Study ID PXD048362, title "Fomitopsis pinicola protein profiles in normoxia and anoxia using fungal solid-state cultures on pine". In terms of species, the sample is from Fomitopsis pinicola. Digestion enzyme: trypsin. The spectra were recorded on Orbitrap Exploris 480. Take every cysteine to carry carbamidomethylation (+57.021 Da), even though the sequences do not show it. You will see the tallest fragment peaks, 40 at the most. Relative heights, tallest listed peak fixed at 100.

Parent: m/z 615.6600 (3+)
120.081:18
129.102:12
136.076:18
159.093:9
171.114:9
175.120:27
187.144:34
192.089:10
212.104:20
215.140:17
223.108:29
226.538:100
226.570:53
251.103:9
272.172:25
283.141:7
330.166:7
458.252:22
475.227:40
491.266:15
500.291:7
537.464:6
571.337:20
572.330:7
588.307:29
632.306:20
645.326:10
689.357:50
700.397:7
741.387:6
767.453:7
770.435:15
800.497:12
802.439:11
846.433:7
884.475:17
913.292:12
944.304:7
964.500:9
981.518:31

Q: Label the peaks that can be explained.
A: Y immonium (136.076), W immonium (159.093), b2 (171.114), y1 (175.120), y2 (272.172), internal PNA (283.141), y3 (458.252), y8(2+) (491.266), y4 (571.337), b7-18 (632.306), y6 (770.435), b9-18 (846.433), y7 (884.475), y8-17 (964.500), y8 (981.518)

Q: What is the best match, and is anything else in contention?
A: IGGTTYGLTPNAQIWPR
Conf.: 99%

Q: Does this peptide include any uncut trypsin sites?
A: None were missed.

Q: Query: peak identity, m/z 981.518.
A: Identity of m/z 981.518: y8 - the last 8 residues (PNAQIWPR), charge 1+.

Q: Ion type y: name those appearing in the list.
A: y1, y2, y3, y4, y6, y7 and y8.

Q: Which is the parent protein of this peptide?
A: Peptidase A1 domain-containing protein (FOMPIDRAFT_1022024, S8G0A7, Fomitopsis schrenkii), residues 326 to 342.